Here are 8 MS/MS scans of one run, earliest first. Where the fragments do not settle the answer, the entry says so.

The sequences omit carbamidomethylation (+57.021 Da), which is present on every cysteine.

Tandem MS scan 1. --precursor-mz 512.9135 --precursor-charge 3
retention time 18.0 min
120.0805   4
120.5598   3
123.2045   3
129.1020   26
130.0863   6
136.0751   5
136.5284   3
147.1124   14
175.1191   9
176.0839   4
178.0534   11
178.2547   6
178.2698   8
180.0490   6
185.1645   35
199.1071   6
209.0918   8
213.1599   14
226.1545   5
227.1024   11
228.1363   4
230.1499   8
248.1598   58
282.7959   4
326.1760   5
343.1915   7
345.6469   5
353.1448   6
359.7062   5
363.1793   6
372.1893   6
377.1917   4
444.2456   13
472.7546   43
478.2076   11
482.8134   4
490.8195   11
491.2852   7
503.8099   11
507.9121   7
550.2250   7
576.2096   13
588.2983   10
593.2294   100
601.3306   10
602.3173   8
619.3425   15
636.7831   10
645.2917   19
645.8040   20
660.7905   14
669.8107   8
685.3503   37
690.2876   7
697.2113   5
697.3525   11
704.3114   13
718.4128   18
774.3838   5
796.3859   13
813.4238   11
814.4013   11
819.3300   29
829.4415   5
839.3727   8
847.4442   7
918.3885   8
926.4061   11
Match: [Carbamyl]-RYDDPEVQKDTK (85%)
Precursor neutral mass: 1535.719 Da
Explained peaks: y1-18 129.1020, y1-17 130.0863, imm Y 136.0751, y1 147.1124, int PE-28 199.1071, int PE-18 209.0918, int PE 227.1024, int VQ 228.1363, y2-18 230.1499, y2 248.1598, b5^2 345.6469, y6^2 359.7062, b2 363.1793, int QKD 372.1893, y8^2 472.7546, b3 478.2076, y4 491.2852, b4-17 576.2096, b4 593.2294, y5-18 601.3306, y5-17 602.3173, y5 619.3425, b10-17^2 636.7831, b10^2 645.2917, y11-17^2 660.7905, b5 690.2876, int PEVQKD 697.3525, y6 718.4128, b6 819.3300, y7-18 829.4415, y7 847.4442, b7 918.3885

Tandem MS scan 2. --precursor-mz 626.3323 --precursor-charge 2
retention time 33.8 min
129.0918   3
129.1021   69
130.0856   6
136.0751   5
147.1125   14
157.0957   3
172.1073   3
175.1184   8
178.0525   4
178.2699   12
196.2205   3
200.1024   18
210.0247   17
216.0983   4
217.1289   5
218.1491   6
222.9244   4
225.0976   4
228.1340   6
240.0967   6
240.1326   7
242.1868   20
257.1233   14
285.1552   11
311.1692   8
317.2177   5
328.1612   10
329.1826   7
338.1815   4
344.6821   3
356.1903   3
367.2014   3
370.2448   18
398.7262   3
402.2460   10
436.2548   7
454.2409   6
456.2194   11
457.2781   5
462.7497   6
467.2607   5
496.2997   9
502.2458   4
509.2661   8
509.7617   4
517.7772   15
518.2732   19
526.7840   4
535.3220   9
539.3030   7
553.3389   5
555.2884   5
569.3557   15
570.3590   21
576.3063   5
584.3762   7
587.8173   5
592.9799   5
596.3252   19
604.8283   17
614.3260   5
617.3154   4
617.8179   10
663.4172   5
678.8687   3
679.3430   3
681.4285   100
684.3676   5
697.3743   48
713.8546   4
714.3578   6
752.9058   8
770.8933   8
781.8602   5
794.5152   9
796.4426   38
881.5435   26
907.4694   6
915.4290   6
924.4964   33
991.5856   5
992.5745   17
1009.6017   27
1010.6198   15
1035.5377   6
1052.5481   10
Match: [Carbamyl]-GVQQVTGHGGLR (75%)
Precursor neutral mass: 1250.650 Da
Explained peaks: a2 172.1073, y1 175.1184, b2 200.1024, int GGL 228.1340, int QVT-18 311.1692, b3 328.1612, int QVT 329.1826, int VQQ 356.1903, y8^2 398.7262, y4 402.2460, y9-17^2 454.2409, b4 456.2194, y9^2 462.7497, y10-18^2 517.7772, y10-17^2 518.2732, y10^2 526.7840, y5 539.3030, b5 555.2884, y6 596.3252, parent-17^2 617.8179, y7 697.3743, y8 796.4426, y9-17 907.4694, y9 924.4964, y10-17 1035.5377, y10 1052.5481

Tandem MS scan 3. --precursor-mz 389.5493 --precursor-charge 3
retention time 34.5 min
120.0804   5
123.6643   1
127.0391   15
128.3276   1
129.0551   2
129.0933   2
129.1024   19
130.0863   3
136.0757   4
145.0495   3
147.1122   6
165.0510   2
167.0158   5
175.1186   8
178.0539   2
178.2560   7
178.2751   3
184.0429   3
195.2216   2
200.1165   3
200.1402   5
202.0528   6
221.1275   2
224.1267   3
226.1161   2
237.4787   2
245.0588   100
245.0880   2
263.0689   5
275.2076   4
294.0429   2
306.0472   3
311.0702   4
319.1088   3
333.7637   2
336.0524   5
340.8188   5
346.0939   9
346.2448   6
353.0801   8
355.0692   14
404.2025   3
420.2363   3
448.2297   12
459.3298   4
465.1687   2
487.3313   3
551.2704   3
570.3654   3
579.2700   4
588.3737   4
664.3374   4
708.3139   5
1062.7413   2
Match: [Carbamyl]-RFTMELAKK (85%)
Precursor neutral mass: 1165.626 Da
Explained peaks: imm F 120.0804, y1-18 129.1024, y1-17 130.0863, y1 147.1122, b1 200.1165, y2 275.2076, y3 346.2448, a3 420.2363, b3 448.2297, y4 459.3298, y5-18 570.3654, b4 579.2700, y5 588.3737, b5 708.3139

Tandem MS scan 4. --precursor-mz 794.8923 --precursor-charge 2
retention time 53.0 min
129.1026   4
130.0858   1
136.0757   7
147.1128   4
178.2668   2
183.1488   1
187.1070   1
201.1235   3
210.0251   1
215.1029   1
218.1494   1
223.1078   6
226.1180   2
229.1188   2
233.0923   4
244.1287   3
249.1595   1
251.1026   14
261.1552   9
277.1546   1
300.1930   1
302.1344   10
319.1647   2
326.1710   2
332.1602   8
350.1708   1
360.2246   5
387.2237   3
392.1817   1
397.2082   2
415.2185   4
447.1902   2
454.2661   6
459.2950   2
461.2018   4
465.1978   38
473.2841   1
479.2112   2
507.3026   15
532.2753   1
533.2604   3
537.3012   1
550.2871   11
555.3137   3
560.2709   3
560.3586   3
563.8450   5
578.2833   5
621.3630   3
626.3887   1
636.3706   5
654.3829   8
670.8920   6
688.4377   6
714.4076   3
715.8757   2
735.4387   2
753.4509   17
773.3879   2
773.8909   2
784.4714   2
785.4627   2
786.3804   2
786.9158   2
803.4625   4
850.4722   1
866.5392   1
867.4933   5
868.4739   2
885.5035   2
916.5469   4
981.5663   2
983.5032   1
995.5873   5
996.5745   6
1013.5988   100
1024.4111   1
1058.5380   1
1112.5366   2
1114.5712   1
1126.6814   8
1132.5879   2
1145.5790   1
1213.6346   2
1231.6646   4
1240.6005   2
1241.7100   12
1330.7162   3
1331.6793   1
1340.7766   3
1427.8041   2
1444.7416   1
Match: [Carbamyl]-DNGIRPSSLEQMAK (40%)
Precursor neutral mass: 1587.770 Da
Explained peaks: y1-18 129.1026, y1-17 130.0858, y1 147.1128, y2-17 201.1235, y2 218.1494, y3-17 332.1602, y13^2 715.8757, parent-17^2 786.3804, b9 983.5032, b10 1112.5366, b11 1240.6005

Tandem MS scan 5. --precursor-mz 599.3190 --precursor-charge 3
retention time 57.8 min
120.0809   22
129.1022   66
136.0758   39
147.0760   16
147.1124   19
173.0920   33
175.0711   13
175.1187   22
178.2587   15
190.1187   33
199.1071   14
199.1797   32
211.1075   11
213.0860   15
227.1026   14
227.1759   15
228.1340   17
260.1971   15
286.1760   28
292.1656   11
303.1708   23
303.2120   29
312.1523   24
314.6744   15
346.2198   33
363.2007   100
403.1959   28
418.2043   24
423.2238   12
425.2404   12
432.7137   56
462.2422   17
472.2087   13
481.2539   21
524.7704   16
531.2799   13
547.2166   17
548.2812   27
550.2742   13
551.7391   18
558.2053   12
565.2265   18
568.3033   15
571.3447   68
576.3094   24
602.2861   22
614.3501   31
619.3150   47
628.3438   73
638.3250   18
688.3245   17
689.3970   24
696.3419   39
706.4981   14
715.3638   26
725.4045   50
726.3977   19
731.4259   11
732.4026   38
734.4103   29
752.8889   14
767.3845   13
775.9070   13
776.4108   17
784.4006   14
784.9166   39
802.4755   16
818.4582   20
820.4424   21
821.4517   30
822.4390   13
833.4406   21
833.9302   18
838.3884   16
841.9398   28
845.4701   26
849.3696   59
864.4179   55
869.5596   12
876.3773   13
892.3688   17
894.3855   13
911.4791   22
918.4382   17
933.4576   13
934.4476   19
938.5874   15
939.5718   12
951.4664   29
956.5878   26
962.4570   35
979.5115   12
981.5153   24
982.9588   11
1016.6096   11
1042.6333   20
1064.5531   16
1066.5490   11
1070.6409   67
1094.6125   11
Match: INGEWHTIILASDK[Carbamyl]R (90%)
Precursor neutral mass: 1794.935 Da
Explained peaks: y1 175.1187, b2-17 211.1075, b2 228.1340, y2 346.2198, y4 548.2812, y5-17 602.2861, y5 619.3150, y6-17 715.3638, y6 732.4026, y13-18^2 775.9070, y13-17^2 776.4108, y13^2 784.9166, b7 838.3884, y14^2 841.9398, y7 845.4701, b8-18 933.4576, b8-17 934.4476, b8 951.4664, b9 1064.5531

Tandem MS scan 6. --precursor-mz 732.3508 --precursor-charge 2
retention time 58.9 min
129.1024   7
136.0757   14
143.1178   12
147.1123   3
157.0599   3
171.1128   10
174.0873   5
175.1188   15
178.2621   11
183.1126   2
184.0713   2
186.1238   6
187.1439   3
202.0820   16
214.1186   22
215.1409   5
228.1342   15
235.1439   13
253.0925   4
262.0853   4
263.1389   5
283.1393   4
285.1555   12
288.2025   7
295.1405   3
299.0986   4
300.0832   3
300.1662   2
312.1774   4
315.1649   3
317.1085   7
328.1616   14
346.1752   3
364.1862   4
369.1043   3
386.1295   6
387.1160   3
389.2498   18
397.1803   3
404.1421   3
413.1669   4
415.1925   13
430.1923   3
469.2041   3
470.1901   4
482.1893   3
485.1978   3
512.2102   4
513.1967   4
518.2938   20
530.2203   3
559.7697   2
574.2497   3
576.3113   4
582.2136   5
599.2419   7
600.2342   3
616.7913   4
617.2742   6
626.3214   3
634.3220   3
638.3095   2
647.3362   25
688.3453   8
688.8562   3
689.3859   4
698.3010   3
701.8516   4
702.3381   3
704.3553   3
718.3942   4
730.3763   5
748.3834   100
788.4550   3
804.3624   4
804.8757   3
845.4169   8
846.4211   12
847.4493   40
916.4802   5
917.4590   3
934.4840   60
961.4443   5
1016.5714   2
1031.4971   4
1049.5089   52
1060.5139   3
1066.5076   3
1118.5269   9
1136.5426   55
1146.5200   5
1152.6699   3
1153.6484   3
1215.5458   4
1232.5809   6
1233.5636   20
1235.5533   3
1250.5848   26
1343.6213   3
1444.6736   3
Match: [Carbamyl]-GLNSDSVTEETLR (85%)
Precursor neutral mass: 1462.687 Da
Explained peaks: int NS-28 174.0873, y1 175.1188, int NS-18 184.0713, a2 186.1238, int TL-28 187.1439, int NS 202.0820, b2 214.1186, int TL 215.1409, int LN 228.1342, y2 288.2025, int NSD-18 299.0986, a3 300.1662, int LNS 315.1649, int NSD 317.1085, b3 328.1616, y3 389.2498, b4-18 397.1803, int NSDS 404.1421, b4 415.1925, int LNSD 430.1923, b5-18 512.2102, b5-17 513.1967, y4 518.2938, b5 530.2203, y10-18^2 559.7697, b6-18 599.2419, y11-18^2 616.7913, y5 647.3362, y6-18 730.3763, y6 748.3834, y7 847.4493, y8-18 916.4802, y8-17 917.4590, y8 934.4840, y9-18 1031.4971, y9 1049.5089, y10-18 1118.5269, y10 1136.5426, y11-18 1232.5809, y11-17 1233.5636, y11 1250.5848

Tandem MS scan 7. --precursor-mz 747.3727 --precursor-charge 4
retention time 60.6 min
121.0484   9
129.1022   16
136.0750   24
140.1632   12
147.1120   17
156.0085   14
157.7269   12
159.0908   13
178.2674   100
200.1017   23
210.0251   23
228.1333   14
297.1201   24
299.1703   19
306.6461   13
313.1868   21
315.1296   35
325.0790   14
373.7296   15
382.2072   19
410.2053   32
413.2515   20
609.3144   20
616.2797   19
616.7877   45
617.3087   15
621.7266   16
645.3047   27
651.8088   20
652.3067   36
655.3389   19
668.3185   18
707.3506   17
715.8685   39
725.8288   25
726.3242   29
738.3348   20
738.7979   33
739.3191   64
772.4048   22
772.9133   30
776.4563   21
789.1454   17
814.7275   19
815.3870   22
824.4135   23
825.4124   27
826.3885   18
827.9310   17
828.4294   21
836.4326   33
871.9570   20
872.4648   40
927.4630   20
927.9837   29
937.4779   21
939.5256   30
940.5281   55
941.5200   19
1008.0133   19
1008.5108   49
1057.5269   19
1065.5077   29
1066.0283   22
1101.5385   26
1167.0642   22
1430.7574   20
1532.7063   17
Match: ENALVQMADGSQAQLAMSHLN[Deamidated]GHKLHGK (80%)
Precursor neutral mass: 2985.462 Da
Explained peaks: y1-18 129.1022, y1 147.1120, b3-18 297.1201, int NAL 299.1703, int AQL 313.1868, b3 315.1296, b4-18 410.2053, b6 655.3389, y13-17^2 707.3506, y13^2 715.8685, y14^2 772.4048, y14^2 isotope 772.9133, y7 776.4563, y15-17^2 827.9310, y15-17^2 isotope 828.4294, y15^2 836.4326, y16^2 871.9570, y16^2 isotope 872.4648, y17-17^2 927.4630, y19^2 1008.0133

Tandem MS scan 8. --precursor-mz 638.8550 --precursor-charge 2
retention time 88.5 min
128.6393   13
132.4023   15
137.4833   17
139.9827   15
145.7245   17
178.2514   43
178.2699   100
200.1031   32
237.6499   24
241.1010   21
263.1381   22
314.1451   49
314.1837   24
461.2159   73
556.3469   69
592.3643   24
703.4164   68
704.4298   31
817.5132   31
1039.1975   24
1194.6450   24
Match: [Carbamyl]-GVNFLFPIQAK (90%)
Precursor neutral mass: 1275.695 Da
Explained peaks: b2 200.1031, b3 314.1451, b4 461.2159, y5 556.3469, y6 703.4164

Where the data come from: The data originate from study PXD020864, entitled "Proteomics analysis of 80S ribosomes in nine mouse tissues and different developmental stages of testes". Source organism: Mus musculus. 80S monosomes isolated; proteins extracted in urea buffer, trypsin digested, desalted on tC18 Sep-Pak; nanoLC (Easy-nLC 1200, PepMap C18 trap and 25 cm analytical column) coupled to Orbitrap Fusion Lumos. Sample conditions: material: liver; time: adult; extract: 80S ribosome (monosome) proteins. For digestion, trypsin was used. Run on Orbitrap Fusion Lumos, fragmented with HCD.